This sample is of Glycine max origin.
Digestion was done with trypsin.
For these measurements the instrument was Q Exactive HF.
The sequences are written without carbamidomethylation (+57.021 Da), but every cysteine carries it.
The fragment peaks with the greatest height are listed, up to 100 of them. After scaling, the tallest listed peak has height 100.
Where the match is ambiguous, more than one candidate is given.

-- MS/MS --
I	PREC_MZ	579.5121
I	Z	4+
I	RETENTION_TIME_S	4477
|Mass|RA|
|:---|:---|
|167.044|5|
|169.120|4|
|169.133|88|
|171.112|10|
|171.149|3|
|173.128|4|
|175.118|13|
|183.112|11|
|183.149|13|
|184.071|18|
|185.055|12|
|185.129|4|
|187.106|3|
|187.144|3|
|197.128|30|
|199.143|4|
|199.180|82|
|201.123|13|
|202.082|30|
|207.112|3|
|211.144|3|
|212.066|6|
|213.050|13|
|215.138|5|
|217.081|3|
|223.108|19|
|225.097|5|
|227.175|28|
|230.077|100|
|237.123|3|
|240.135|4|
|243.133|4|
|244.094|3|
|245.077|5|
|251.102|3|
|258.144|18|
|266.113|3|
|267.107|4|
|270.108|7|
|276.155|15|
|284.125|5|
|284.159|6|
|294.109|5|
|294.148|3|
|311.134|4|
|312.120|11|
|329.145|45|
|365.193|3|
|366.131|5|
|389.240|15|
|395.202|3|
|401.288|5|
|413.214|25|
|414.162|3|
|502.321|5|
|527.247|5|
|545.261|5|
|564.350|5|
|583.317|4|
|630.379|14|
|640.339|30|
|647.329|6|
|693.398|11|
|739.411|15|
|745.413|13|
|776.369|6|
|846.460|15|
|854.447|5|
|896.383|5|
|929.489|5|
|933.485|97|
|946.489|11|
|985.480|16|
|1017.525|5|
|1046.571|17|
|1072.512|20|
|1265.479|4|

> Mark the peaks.
y2 +EK = 276.155 | y3 +H = 413.214 | y3 2+ = 207.112 | y5 +GL = 583.317 | y6 +G = 640.339 | y7 +V = 739.411 | y8 +D = 854.447 | y9 +M = 985.480 | y10 +S = 1072.512 | b2 +ND = 230.077 | b3 +V = 329.145 | y2-H2O = 258.144 | y3-H2O = 395.202 | b2-H2O = 212.066 | b2-NH3 = 213.050 | b3-H2O = 311.134 | b3-NH3 = 312.120 | a2 = 202.082 | internal-PVS = 284.159 | internal-GGLH = 365.193 | internal-SYD = 366.131

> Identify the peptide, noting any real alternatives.
#1 NDVPVSYDESHSMDVGGLHEK - 0.99

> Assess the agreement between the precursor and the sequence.
The calculated m/z is 579.5116, so the error is +0.9 ppm.

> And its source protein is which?
SAP domain-containing protein (LOC100786288, I1MYV2), residues 310 to 330 (not unique: other genes encoding it, 1).

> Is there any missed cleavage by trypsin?
Zero missed sites.